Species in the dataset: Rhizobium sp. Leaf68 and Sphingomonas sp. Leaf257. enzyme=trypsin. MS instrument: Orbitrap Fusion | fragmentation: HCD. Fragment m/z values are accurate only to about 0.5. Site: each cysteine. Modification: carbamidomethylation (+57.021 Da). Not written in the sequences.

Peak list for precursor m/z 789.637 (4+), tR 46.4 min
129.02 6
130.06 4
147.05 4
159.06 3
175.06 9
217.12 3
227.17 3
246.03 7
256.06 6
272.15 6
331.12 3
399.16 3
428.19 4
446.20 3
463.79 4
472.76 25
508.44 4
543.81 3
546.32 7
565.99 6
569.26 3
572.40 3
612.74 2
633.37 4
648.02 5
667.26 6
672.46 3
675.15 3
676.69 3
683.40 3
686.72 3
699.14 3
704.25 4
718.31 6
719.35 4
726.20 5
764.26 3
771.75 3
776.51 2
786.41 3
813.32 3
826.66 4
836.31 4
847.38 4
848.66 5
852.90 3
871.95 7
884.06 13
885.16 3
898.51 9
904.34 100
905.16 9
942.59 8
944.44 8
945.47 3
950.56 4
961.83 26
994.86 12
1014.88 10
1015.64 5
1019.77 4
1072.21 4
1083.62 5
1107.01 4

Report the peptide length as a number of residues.
Peptide length = 32 residues.

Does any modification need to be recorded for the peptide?
The answer is no.

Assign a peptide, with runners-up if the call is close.
SSVGDPGTNVVDKGATTRDIVAAPEGDGQDAR
Certainty: 0.99

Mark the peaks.
y5 = 546.32, y7 = 718.31, y8 = 847.38, y9 = 944.44, y9^2 = 472.76, y19^2 = 950.56, y20^2 = 1014.88, y21^2 = 1072.21, y27^3 = 904.34, y29^3 = 961.83, b5 = 446.20, b5-H2O = 428.19, a2 = 147.05, y1 or b2 = 175.06, b28-H2O^3 or b28-NH3^3 = 884.06, y27-H2O^3 or y27-NH3^3 = 898.51, y30^3 or b31^3 = 994.86, y7 M+1 = 719.35, y9 M+1 = 945.47

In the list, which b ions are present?
b5.